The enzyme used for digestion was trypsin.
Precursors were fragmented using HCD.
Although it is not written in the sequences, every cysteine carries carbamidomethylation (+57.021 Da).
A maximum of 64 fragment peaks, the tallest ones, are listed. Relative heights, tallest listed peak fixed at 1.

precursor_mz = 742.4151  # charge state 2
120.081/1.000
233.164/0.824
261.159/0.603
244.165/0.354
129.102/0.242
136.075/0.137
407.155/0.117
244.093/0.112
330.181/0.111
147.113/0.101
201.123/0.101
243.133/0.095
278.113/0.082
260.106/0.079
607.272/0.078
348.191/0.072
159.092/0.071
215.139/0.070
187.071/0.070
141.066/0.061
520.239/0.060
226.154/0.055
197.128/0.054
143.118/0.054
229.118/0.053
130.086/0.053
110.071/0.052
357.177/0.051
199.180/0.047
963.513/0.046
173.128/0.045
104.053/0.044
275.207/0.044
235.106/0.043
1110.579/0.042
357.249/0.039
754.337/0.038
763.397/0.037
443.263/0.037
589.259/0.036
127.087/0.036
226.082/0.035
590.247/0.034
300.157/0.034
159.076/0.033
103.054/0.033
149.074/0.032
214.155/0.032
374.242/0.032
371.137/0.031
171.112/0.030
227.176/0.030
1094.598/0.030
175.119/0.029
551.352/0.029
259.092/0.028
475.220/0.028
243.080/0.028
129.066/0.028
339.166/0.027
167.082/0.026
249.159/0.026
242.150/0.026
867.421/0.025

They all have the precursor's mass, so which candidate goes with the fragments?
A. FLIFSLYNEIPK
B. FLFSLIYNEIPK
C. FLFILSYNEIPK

A. Matching b and y ions: 8 for A, 5 for B and 6 for C.

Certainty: confident
Ions assigned:
147.11 → y1
244.17 → y2
357.25 → y3
763.40 → y6
963.51 → y8
1110.58 → y9
261.16 → b2
374.24 → b3
129.10 → y1-H2O
130.09 → y1-NH3
226.15 → y2-H2O
233.16 → a2
173.13 → SL-CO internal
199.18 → LI-CO internal
201.12 → SL internal
215.14 → EI-CO internal
226.08 → NE-H2O internal
227.18 → LI internal
235.11 → FS internal
243.13 → EI internal
244.09 → NE internal
278.11 → YN internal
330.18 → IFS-H2O internal
339.17 → NEI-H2O internal
348.19 → IFS internal
357.18 → NEI internal
407.16 → YNE internal
520.24 → LYNE internal
120.08 → imm(F)
136.08 → imm(Y)